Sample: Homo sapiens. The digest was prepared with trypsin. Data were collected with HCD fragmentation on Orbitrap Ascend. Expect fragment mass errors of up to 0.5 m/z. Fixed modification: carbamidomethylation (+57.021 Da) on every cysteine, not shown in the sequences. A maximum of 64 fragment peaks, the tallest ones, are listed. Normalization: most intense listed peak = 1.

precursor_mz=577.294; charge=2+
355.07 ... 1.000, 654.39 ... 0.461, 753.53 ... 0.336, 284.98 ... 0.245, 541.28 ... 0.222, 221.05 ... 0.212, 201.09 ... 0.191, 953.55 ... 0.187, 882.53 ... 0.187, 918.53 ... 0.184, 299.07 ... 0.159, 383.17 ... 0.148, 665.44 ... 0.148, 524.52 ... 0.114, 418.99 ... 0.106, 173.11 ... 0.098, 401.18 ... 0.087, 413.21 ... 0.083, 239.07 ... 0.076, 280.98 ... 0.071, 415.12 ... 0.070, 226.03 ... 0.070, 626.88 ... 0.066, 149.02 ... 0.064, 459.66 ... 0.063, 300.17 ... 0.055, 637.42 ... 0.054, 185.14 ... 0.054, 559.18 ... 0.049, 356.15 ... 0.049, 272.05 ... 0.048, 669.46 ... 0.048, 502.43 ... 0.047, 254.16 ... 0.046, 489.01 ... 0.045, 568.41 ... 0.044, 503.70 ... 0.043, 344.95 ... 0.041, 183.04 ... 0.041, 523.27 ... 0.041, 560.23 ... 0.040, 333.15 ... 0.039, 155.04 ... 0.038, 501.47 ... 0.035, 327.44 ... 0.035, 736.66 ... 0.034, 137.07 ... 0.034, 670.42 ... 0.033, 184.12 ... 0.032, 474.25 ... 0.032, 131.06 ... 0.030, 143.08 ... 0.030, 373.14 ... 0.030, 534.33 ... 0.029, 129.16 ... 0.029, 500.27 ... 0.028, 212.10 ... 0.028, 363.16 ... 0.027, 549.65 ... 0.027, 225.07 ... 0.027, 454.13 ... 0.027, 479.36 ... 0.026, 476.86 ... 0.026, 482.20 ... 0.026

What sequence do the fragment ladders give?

Given a precursor m/z of 577.294 and a charge of 2+, the neutral mass equals 1152.573 Da.

We read the y series from the C-terminus, starting from water plus a proton (19.018):
y 185.14: +166.12 = a gap, not read here
y 299.07: +113.93 = N
y 413.21: +114.14 = N
y 541.28: +128.07 = K/Q
y 654.39: +113.11 = L/I
y 753.53: +99.14 = V
y 882.53: +129.00 = E
y 953.55: +71.02 = A
Whole peptide (MH+) minus the last y ion: 200.03 = a gap that could be A + E, or L/I + S, or T + V

The b ions, taken from the N-terminus, build up from a proton (1.007):
b2 201.09: +200.08 = a gap that could be A + E, or L/I + S, or T + V
b3 272.05: +70.96 = A
b4 401.18: +129.13 = E
b5 500.27: +99.09 = V

Partial sequence: [200.08 Da]AEVL(K/Q)NN[166.12 Da]. Each L may be isoleucine.

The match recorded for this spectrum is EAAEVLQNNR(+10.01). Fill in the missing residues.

EA accounts for the 200.08 gap (calc. 200.080).
R(+10.01) accounts for the 166.12 gap (calc. 166.109).
Whole peptide: calculated 1152.576 Da, measured 1152.573.

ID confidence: 99%
Fragment annotation: 173.11 a2, 183.04 b2-H2O, 185.14 y1, 201.09 b2, 254.16 b3-H2O, 272.05 b3, 299.07 y2, 373.14 a4, 383.17 b4-H2O, 401.18 b4, 413.21 y3, 482.20 b5-H2O, 500.27 b5, 523.27 y4-H2O, 541.28 y4, 637.42 y5-NH3, 654.39 y5, 753.53 y6, 882.53 y7, 953.55 y8